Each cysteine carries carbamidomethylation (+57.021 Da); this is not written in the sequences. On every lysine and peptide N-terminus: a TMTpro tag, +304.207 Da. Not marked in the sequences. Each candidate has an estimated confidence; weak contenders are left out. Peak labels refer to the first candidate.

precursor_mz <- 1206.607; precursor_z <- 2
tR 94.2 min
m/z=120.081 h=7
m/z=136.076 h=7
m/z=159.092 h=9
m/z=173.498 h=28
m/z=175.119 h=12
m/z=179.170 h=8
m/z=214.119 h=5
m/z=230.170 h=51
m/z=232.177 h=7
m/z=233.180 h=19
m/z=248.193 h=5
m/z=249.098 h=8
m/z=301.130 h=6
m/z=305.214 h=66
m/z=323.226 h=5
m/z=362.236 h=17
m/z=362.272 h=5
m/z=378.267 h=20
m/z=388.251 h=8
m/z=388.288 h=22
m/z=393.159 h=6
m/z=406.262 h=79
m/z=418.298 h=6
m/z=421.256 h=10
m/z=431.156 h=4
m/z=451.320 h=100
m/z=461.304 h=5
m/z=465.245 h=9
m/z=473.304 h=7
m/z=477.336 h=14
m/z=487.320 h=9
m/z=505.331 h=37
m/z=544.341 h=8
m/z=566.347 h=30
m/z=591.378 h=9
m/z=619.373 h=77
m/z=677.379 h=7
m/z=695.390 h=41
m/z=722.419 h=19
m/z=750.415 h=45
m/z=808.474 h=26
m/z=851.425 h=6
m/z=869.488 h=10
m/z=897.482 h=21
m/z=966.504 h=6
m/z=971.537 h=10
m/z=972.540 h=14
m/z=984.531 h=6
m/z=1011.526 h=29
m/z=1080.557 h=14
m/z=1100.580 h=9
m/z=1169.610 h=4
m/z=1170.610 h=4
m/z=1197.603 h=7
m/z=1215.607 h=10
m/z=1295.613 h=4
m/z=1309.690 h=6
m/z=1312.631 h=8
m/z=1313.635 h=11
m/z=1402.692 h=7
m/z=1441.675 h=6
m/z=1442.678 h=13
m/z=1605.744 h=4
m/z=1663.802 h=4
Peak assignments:
m/z 451.320: y1 +K
m/z 566.347: y2 +D
m/z 695.390: y3 +E
m/z 808.474: y4 +I
m/z 971.537: y5 +Y
m/z 1100.580: y6 +E
m/z 1215.607: y7 +D
m/z 406.262: b1 +T
m/z 505.331: b2 +V
m/z 619.373: b3 +N
m/z 750.415: b4 +M
m/z 897.482: b5 +F
m/z 1011.526: b6 +N
m/z 1197.603: b7 +W
m/z 1312.631: b8 +D
m/z 1441.675: b9 +E
m/z 677.379: y3-H2O
m/z 487.320: b2-H2O
m/z 1295.613: b8-NH3
m/z 378.267: a1
m/z 477.336: a2
m/z 591.378: a3
m/z 722.419: a4
m/z 869.488: a5
m/z 1169.610: a7
m/z 214.119: int(VN)
m/z 301.130: int(NW)
m/z 393.159: int(NMF)
m/z 431.156: int(WDE)
m/z 120.081: F immonium
m/z 136.076: Y immonium
m/z 159.092: W immonium
m/z 305.214: tag ion
m/z 1170.610: a7 13C
m/z 1313.635: b8 13C
Suggested sequence: TVNMFNWDEYIEDK
Certainty: high, 99%
Mods: only the fixed ones | Elemental formula: C97[13C]14H164N20[15N]4O33S | Calculated mass: 2411.1964 Da | Backbone bonds with an ion: 13 of 13

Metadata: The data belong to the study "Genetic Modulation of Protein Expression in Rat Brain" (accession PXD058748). Taxon: Rattus norvegicus. Conditions of this sample: material: whole brain. Peptides were produced with trypsin as the protease. Fragment spectra were generated by HCD and measured on Orbitrap Fusion.